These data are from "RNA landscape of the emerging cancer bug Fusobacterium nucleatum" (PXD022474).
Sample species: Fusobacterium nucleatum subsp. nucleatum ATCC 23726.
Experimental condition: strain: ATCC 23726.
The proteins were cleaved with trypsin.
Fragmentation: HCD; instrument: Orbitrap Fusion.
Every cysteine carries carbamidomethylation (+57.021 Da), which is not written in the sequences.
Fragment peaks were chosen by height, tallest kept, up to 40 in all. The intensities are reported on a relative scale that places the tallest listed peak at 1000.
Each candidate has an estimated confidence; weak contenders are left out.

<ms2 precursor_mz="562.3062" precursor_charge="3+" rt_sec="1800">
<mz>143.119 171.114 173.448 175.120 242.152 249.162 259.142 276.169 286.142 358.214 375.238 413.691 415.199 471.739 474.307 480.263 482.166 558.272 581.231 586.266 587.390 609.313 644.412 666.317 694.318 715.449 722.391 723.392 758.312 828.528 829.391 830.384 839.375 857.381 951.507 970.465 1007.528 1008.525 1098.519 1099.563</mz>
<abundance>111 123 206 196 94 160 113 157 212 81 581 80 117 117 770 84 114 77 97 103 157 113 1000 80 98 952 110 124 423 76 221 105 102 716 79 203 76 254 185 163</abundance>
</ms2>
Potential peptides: {"YLN[Deamidated]GHGDVIAGLVVTR": "more likely than not"}
Precursor neutral mass: 1683.897 Da
Assignments: {"143.119": "internal-GL-CO", "171.114": "internal-GL", "175.120": "y1+", "242.152": "internal-IAG", "249.162": "a2+", "259.142": "b2-H2O+", "276.169": "y2+", "286.142": "internal-LN[Deamidated]G", "358.214": "y3-NH3+", "375.238": "y3+", "474.307": "y4+", "558.272": "a5+", "586.266": "b5+", "587.390": "y5+", "644.412": "y6+", "715.449": "y7+", "758.312": "b7+", "828.528": "y8+", "829.391": "a8+", "839.375": "b8-H2O+", "857.381": "b8+", "970.465": "b9+", "1098.519": "b11+"}